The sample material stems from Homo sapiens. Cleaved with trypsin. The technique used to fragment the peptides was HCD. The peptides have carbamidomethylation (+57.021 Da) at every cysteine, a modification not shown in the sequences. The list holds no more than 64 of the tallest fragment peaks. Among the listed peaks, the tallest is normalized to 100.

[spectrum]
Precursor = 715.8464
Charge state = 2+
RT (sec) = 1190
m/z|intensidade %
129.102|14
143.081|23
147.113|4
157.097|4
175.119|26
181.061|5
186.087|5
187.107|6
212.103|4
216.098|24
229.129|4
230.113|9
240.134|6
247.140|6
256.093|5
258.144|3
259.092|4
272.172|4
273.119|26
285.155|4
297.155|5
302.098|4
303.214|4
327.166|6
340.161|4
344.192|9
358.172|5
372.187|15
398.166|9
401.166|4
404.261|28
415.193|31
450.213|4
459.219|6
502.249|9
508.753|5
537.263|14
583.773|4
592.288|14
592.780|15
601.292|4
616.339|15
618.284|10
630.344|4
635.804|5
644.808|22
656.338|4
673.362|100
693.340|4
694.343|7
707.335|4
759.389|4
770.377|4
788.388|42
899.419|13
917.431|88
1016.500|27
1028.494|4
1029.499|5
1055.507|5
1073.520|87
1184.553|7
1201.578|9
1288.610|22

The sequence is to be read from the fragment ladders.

Given a precursor m/z of 715.8464 and a charge of 2+, the neutral mass equals 1429.678 Da.

Stepping through the y ions from the C-terminus, beginning from water plus a proton (19.018):
y1 175.119: +156.101 = R
y2 303.214: +128.095 = K
y3 404.261: +101.047 = T
y5 616.339: +212.078 = tentatively D + P, order unknown
y6 673.362: +57.023 = G
y7 788.388: +115.026 = D
y8 917.431: +129.043 = E
y9 1016.500: +99.069 = V
y10 1073.520: +57.020 = G
y11 1201.578: +128.058 = Q
y12 1288.610: +87.032 = S
From the last y ion up to MH+: 142.08 = possibly A + A

Here is the b series, read from the N-terminus and starting from a proton (1.007):
b? 143.081: +142.074 = possibly A + A
b? 230.113: +87.032 = S
b? 358.172: +128.059 = Q
b? 415.193: +57.021 = G

Putting the steps together: [gap 142.074]SQGVEDG[gap 212.078]TKR. This is not a full sequence.

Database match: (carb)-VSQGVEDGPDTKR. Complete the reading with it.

(carb)-V accounts for the 142.074 gap (calc. 142.074).
PD accounts for the 212.078 gap (calc. 212.080).
Its calculated mass is 1429.680 Da, and the precursor gives 1429.678.

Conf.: 99%
Labelled peaks: 129.10 = int. GV-CO, 143.08 = b1, 157.10 = int. GV, 175.12 = y1, 186.09 = int. QG, 212.10 = b2-H2O, 216.10 = int. SQ, 230.11 = b2, 273.12 = int. SQG, 285.16 = int. QGV, 302.10 = int. EDG, 303.21 = y2, 340.16 = b3-H2O, 358.17 = b3, 372.19 = int. SQGV, 398.17 = b4-NH3, 401.17 = int. GVED, 404.26 = y3, 415.19 = b4, 450.21 = y8-H2O 2+, 459.22 = y8 2+, 508.75 = y9 2+, 537.26 = y10 2+, 592.29 = y11-H2O 2+, 592.78 = y11-NH3 2+, 601.29 = y11 2+, 616.34 = y5, 635.80 = y12-H2O 2+, 644.81 = y12 2+, 656.34 = y6-NH3, 673.36 = y6, 707.34 = prec-NH3 2+, 770.38 = y7-H2O, 788.39 = y7, 899.42 = y8-H2O, 917.43 = y8, 1016.50 = y9, 1055.51 = y10-H2O, 1073.52 = y10, 1184.55 = y11-NH3, 1201.58 = y11, 1288.61 = y12